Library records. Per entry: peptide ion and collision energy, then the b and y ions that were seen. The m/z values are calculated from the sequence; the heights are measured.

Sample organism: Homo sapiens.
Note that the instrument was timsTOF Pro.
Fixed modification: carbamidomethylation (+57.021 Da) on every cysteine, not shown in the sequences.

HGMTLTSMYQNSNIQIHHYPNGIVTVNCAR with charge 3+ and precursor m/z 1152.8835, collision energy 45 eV
427.176; 0.71 <b4>,
540.260; 0.92 <b5>,
728.340; 0.18 <b7>,
859.380; 0.41 <b8>,
978.956; 1.00 <b17²⁺>,
989.520; 0.19 <y9>,
1022.443; 0.68 <b9>,
1129.017; 0.59 <b19²⁺>,
1154.074; 0.63 <y20²⁺>

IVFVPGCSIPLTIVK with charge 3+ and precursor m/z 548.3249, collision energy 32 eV
213.160; 0.05 <b2>,
246.181; 0.36 <y2>,
360.228; 0.39 <b3>,
459.297; 0.49 <b4>,
460.313; 0.49 <y4>,
573.397; 0.34 <y5>,
592.839; 0.59 <y11²⁺>,
613.371; 0.38 <b6>,
670.450; 1.00 <y6>,
783.534; 0.35 <y7>,
860.433; 0.17 <b8>,
1030.597; 0.44 <y9>

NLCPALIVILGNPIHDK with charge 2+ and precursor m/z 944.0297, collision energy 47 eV
388.165; 0.42 <b3>,
512.283; 1.00 <y4>,
556.255; 0.83 <b5>,
609.336; 0.56 <y5>,
723.378; 0.38 <y6>,
780.400; 0.25 <y7>,
782.423; 0.68 <b7>,
881.491; 0.19 <b8>,
893.484; 0.63 <y8>,
994.575; 0.32 <b9>,
1006.568; 0.50 <y9>,
1105.636; 0.77 <y10>,
1107.659; 0.40 <b10>,
1218.720; 0.50 <y11>,
1402.842; 0.13 <y13>,
1499.894; 0.35 <y14>

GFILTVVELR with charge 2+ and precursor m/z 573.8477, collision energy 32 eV
516.314; 0.26 <y4>,
532.313; 1.00 <b5>,
615.382; 0.38 <y5>,
716.430; 0.66 <y6>,
829.514; 0.71 <y7>,
942.598; 0.44 <y8>

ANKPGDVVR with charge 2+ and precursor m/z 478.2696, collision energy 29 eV
373.256; 0.23 <y3>,
411.235; 0.20 <b4>,
488.283; 0.20 <y4>,
545.304; 0.40 <y5>,
642.357; 1.00 <y6>,
770.452; 0.14 <y7>

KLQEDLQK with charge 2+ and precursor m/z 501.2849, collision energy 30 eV
242.186; 0.33 <b2>,
370.245; 1.00 <b3>,
388.255; 0.44 <y3>,
499.287; 0.44 <b4>,
503.282; 0.43 <y4>,
614.314; 0.08 <b5>,
632.325; 0.29 <y5>,
727.398; 0.28 <b6>,
760.384; 0.39 <y6>,
873.468; 0.45 <y7>

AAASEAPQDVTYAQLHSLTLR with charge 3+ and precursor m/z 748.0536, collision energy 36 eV
301.151; 0.51 <b4>,
501.230; 0.63 <b6>,
589.367; 0.44 <y5>,
726.426; 0.25 <y6>,
758.910; 0.61 <y13²⁺>,
822.939; 0.41 <y14²⁺>,
871.465; 1.00 <y15²⁺>,
906.984; 0.69 <y16²⁺>,
1038.605; 0.41 <y9>,
1201.669; 0.33 <y10>,
1516.812; 0.53 <y13>

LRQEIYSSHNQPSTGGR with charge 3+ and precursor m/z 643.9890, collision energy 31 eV
390.210; 0.33 <y4>,
477.231; 0.89 <y9²⁺>,
477.242; 0.49 <y5>,
527.294; 0.49 <b4>,
557.786; 0.78 <b9²⁺>,
564.263; 0.54 <y11²⁺>,
574.294; 0.70 <y6>,
614.807; 0.72 <b10²⁺>,
640.378; 0.38 <b5>,
645.795; 0.66 <y12²⁺>,
678.836; 0.76 <b11²⁺>,
702.337; 0.83 <y13²⁺>,
702.353; 0.46 <y7>,
803.441; 0.41 <b6>,
816.396; 1.00 <y8>,
890.473; 0.29 <b7>,
953.455; 0.26 <y9>,
977.505; 0.83 <b8>,
1114.564; 0.56 <b9>,
1290.582; 0.18 <y12>

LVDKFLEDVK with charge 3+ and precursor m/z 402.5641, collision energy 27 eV
361.208; 0.40 <y3>,
439.753; 0.88 <y7²⁺>,
490.251; 0.38 <y4>,
497.266; 1.00 <y8²⁺>,
603.335; 0.93 <y5>,
603.350; 0.51 <b5>,
750.403; 0.49 <y6>,
878.498; 0.82 <y7>,
993.525; 0.69 <y8>

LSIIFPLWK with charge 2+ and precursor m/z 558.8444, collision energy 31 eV
314.207; 0.51 <b3>,
333.192; 0.42 <y2>,
543.329; 1.00 <y4>,
690.397; 0.67 <y5>,
803.481; 0.48 <y6>,
916.565; 0.32 <y7>,
1003.598; 0.57 <y8>

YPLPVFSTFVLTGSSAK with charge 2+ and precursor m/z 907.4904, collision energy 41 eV
261.123; 0.81 <b2>,
305.182; 0.80 <y3>,
374.207; 0.39 <b3>,
449.235; 0.53 <y5>,
570.329; 1.00 <b5>,
663.367; 0.62 <y7>,
762.436; 0.78 <y8>,
909.504; 0.80 <y9>,
1151.614; 0.44 <b10>,
1244.652; 0.83 <y12>,
1440.773; 0.20 <y14>

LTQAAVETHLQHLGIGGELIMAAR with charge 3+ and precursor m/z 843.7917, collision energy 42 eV
317.193; 0.32 <y3>,
414.235; 0.70 <b4>,
448.234; 0.55 <y4>,
485.272; 0.49 <b5>,
584.340; 0.20 <b6>,
665.349; 0.54 <b12²⁺>,
669.372; 0.78 <y13²⁺>,
674.402; 0.54 <y6>,
713.383; 0.11 <b7>,
858.472; 0.70 <y16²⁺>,
860.466; 0.46 <y8>,
908.996; 0.32 <y17²⁺>,
917.487; 0.44 <y9>,
951.489; 0.39 <b9>,
973.517; 0.25 <y18²⁺>,
1023.052; 1.00 <y19²⁺>,
1030.571; 0.09 <y10>,
1058.570; 0.81 <y20²⁺>,
1087.593; 0.54 <y11>,
1094.089; 0.49 <y21²⁺>,
1158.118; 0.45 <y22²⁺>,
1192.632; 0.16 <b11>,
1200.677; 0.25 <y12>,
1337.736; 0.19 <y13>